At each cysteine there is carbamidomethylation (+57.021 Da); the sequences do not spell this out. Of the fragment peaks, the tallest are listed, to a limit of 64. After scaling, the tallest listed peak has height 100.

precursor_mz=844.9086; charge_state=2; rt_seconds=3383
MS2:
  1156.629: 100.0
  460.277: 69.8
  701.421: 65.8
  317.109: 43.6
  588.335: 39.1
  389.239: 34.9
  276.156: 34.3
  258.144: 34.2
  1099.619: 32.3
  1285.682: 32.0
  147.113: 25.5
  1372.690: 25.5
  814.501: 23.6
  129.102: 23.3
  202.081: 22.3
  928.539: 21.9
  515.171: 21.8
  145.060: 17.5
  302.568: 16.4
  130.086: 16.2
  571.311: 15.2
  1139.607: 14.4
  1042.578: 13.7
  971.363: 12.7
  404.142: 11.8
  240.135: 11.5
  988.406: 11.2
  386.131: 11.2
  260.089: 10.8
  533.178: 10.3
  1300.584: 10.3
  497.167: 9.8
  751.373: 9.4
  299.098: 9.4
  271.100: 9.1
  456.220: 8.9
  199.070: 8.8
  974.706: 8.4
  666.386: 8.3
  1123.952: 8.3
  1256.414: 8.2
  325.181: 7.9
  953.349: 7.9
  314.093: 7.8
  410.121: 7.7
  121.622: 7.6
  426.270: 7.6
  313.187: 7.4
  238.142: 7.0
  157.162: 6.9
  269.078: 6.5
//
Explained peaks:
129.102 → y1-H2O
130.086 → y1-NH3
145.060 → b2
147.113 → y1
202.081 → b3
258.144 → y2-H2O
260.089 → int GDS
276.156 → y2
299.098 → b4-H2O
313.187 → int LQA
317.109 → b4
386.131 → b5-H2O
389.239 → y3
404.142 → b5
426.270 → int ILQA
460.277 → y4
515.171 → b6-H2O
533.178 → b6
571.311 → y5-NH3
588.335 → y5
701.421 → y6
814.501 → y7
928.539 → y8
971.363 → b11-NH3
988.406 → b11
1042.578 → y9
1099.619 → y10
1139.607 → y11-NH3
1156.629 → y11
1285.682 → y12
1300.584 → b14
1372.690 → y13
Match: SGGDSEGGNNILQAIEK
Match confidence: 99%
Molecular formula: C68H113N21O29 | Monoisotopic mass: 1687.8013 Da | Cleavages seen: 15 of 16 | Protein: Peroxisomal hydratase-dehydrogenase-epimerase (ASPBRDRAFT_36029, A0A1L9UYQ0) | Location: 599-615 | Species: Aspergillus brasiliensis | Precursor neutral mass: 1687.803 Da | Stretches of unproven order: S1-G2

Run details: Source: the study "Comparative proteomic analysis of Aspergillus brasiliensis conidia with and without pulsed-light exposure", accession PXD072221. Source organism: Aspergillus brasiliensis CBS 101740. Sample details: strain: CBS 101740; material: conidia; treatment: untreated control; dose: 0 J/cm2. The peptides result from digestion with trypsin. The mass spectrometer was Q Exactive HF.